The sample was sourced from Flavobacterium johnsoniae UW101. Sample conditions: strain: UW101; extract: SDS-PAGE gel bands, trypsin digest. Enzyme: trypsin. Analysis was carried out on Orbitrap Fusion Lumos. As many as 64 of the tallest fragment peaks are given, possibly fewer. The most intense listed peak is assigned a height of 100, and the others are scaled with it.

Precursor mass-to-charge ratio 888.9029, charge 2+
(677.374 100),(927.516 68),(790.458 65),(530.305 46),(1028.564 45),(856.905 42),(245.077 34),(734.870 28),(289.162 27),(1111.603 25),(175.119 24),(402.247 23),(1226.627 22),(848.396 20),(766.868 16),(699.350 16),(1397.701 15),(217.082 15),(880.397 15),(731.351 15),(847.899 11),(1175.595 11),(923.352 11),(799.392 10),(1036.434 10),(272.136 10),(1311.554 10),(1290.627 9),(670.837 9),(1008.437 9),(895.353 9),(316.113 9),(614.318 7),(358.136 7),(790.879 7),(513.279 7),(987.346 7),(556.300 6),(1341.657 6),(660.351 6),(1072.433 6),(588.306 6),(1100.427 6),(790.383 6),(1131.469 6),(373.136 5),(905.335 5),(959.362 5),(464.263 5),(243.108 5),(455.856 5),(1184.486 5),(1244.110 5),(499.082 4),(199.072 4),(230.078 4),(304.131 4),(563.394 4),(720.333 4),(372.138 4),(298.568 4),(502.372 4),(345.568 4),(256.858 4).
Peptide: DEAGNDM(+15.99)THLFQINR
P(correct): 99%
Monoisotopic mass: 1775.7897 Da; Precursor mass error: +0.9 ppm; Explained intensity: 82%; Backbone bonds with an ion: 13 of 14; Species: Flavobacterium johnsoniae
Explained peaks:
175.12,y1
217.08,a2
230.08,int(ND)
243.11,int(AGN)
245.08,b2
272.14,y2-NH3
289.16,y2
316.11,b3
358.14,int(AGND)
373.14,b4
402.25,y3
464.26,y7²⁺
513.28,y4-NH3
530.31,y4
556.30,y9-CH4SO²⁺
588.31,y9²⁺
660.35,y5-NH3
677.37,y5
699.35,y12-CH4SO²⁺
731.35,y12²⁺
734.87,y13-CH4SO²⁺
766.87,y13²⁺
790.46,y6
856.91,parent-CH4SO²⁺
880.40,parent-NH3²⁺
923.35,b9-CH4SO
927.52,y7
987.35,b9
1028.56,y8
1036.43,b10-CH4SO
1072.43,a10
1100.43,b10
1111.60,y9-CH4SO
1175.60,y9
1226.63,y10-CH4SO
1290.63,y10
1311.55,b12-CH4SO
1397.70,y12-CH4SO